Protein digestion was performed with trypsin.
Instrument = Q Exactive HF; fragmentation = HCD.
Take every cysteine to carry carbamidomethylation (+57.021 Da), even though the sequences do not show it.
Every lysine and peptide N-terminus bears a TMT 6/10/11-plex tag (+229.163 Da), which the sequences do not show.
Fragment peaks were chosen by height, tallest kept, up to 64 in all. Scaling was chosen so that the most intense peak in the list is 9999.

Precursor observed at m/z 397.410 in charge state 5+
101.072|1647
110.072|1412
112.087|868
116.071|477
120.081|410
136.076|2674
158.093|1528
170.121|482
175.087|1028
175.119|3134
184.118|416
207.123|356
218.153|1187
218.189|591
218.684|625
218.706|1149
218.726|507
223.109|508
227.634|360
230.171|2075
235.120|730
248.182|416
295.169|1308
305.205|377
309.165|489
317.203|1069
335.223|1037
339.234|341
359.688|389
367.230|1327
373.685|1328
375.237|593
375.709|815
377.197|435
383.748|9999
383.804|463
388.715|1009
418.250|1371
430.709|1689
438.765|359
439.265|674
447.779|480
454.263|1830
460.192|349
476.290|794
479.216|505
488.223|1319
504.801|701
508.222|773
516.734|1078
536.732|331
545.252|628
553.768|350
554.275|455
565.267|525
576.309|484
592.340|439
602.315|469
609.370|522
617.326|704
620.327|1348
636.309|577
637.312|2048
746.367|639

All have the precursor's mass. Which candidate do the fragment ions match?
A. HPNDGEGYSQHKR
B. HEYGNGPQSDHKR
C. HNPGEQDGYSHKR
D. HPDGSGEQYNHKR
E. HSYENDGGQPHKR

E, that is, HSYENDGGQPHKR. The b and y ions that match come to 5 for A, 4 for B, 4 for C, 5 for D and 18 for E.

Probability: 0.99
Peak assignments: 383.748: y4 2+, 175.119: y1, 136.076: Imm-Y, 230.171: tag ion, 454.263: b2, 430.709: b5 2+, 101.072: Imm-Q, 158.093: y1-NH3, 110.072: Imm-H, 373.685: b4 2+, 367.230: b1, 488.223: b6 2+, 516.734: b7 2+, 335.223: y3 2+, 112.087: Imm-R-NH3, 476.290: y6 2+, 508.222: b7-NH3 2+, 235.120: internal-PH, 617.326: b3, 504.801: y7 2+, 439.265: y5-NH3 2+, 746.367: b4, 545.252: b8 2+, 375.237: y4-NH3 2+, 479.216: b6-H2O 2+, 309.165: b3 2+, 447.779: y5 2+, 184.118: b1 2+, 227.634: b2 2+, 207.123: internal-PH-CO, 339.234: a1, 536.732: b8-NH3 2+